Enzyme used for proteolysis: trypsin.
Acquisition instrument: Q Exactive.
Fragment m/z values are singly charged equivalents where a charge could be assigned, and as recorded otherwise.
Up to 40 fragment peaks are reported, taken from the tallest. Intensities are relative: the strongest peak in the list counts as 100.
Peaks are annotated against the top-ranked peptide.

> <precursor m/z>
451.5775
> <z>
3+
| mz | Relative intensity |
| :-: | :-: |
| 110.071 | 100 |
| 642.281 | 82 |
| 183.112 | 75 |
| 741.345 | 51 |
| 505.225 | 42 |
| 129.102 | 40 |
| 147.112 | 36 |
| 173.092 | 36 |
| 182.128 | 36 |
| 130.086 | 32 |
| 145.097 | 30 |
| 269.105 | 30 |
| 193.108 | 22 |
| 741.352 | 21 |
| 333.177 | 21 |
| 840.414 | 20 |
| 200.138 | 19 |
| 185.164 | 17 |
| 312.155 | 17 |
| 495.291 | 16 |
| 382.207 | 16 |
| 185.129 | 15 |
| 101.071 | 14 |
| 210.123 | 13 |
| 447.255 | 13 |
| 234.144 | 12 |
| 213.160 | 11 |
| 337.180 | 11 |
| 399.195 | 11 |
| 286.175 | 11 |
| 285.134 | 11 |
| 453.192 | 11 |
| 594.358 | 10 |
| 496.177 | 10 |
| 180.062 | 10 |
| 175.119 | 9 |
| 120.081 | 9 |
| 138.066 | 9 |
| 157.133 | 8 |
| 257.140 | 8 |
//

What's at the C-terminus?
Lysine (K)

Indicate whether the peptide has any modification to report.
No modifications to list.

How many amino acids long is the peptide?
Its length is 13 residues.

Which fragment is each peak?
147.11  y1 +K
333.18  y3 +GE
505.23  y5 +GD
642.28  y6 +H
741.35  y7 +V
840.41  y8 +V
129.10  y1-18
130.09  y1-17
210.12  b2-18
312.16  b3-17
382.21  b4-18
495.29  b5-18
594.36  b6-18
101.07  a1
200.14  a2
145.10  internal TA-28
157.13  internal AL-28
173.09  internal TA
185.13  internal AL
185.16  internal LV-28
213.16  internal LV
286.18  internal TAL
110.07  imm(H)

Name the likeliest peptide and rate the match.
QVTALVVHGDGEK - confident